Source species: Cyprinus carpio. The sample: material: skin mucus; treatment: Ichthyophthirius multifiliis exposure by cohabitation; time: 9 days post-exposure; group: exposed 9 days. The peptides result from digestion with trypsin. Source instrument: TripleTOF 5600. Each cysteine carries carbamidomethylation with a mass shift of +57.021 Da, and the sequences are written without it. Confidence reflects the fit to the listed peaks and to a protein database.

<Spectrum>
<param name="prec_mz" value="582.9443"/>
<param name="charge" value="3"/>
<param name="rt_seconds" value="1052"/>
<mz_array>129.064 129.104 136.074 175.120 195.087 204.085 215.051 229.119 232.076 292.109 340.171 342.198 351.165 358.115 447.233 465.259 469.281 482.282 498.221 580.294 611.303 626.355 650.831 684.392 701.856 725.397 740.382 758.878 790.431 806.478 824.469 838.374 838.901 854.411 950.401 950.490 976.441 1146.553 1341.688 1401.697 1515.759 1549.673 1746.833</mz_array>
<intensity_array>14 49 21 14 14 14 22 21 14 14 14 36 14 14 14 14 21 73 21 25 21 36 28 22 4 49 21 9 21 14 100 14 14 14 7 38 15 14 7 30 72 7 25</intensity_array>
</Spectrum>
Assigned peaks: [(136.074, "imm(Y)"), (175.120, "y1"), (204.085, "a2"), (232.076, "b2"), (498.221, "y3"), (611.303, "y4"), (650.831, "y10^2"), (950.490, "y7"), (1146.553, "y9-NH3"), (1401.697, "y11"), (1515.759, "y12"), (1746.833, "p")]
Peptide: ACNTHGRPLELYCR - firm
Elemental formula: C72H115N25O22S2 | Mass error: +1.2 ppm | Backbone bonds with an ion: 7 of 13 | Stretches of unproven order: A1-C2, H5-R7, P8-E10, Y12-C13